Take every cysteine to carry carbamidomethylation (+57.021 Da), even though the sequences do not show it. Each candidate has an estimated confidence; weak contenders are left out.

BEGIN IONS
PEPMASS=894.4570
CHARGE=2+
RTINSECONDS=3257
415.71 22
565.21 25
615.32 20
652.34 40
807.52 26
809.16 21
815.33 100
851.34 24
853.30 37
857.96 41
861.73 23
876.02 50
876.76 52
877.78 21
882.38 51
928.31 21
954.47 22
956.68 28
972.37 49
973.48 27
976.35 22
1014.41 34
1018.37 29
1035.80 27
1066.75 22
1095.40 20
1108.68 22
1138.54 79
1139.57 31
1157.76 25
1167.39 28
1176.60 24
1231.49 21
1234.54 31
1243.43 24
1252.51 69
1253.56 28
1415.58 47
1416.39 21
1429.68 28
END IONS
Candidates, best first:
1. TASIYNPIIYIM[Oxidation]MNK, 50%
2. TASIYNPIIYIMM[Oxidation]NK, 40%
Protein: Rhodopsin (Rho, P51489)
Peak assignments (top candidate): 815.33 -> y6 | 1138.54 -> y9 | 1252.51 -> y10 | 1415.58 -> y11 | 652.34 -> y5 | 1139.57 -> y9 13C | 1253.56 -> y10 13C | 928.31 -> y7 | 1416.39 -> y11 13C

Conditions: The sample under study is from Rattus norvegicus. Recorded for this sample: strain: Brown Norway; material: retina. Protease: trypsin. MS used: LTQ Orbitrap Velos. Low-resolution MS/MS; allow 0.5 m/z on fragment masses.